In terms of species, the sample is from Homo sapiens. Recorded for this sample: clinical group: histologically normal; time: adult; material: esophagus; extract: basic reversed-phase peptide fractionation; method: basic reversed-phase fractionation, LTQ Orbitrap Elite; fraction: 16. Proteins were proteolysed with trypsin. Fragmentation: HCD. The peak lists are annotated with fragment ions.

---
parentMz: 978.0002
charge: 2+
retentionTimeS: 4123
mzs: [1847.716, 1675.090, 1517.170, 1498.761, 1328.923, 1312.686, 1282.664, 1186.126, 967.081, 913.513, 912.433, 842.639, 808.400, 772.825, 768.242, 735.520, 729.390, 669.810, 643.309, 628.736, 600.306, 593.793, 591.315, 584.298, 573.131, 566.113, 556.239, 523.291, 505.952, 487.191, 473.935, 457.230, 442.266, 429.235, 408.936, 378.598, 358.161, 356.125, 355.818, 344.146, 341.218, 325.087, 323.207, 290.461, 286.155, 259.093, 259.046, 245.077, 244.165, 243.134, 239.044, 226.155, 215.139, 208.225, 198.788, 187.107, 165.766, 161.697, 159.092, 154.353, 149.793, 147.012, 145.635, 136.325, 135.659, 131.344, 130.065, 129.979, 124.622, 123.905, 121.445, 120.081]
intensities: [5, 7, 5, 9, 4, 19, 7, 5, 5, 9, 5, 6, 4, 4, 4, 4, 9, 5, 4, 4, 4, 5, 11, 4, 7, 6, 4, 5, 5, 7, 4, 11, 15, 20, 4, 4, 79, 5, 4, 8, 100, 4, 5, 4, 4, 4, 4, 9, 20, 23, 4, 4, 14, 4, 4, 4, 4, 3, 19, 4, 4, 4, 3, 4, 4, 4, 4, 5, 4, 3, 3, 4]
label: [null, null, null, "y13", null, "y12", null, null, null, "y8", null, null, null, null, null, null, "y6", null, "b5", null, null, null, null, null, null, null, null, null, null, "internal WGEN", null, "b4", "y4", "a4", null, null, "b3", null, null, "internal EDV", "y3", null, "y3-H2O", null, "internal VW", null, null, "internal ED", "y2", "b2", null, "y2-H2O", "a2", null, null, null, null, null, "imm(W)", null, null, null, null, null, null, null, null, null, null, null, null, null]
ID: IEDVWGENVALTWTPPK
Probability: 99%
Molecular formula: C91H135N21O27
Theoretical neutral mass: 1953.9836 Da
Error: +1.1 ppm
Share of listed intensity explained: 62%
Protein match: Myosin-binding protein C, slow-type (MYBPC1, Q00872)
Species: Homo sapiens
Measured neutral mass: 1953.986 Da
Order not fixed by the main ion series: I1-E2, G6-V9, A10-L11, T12-W13, P16-K17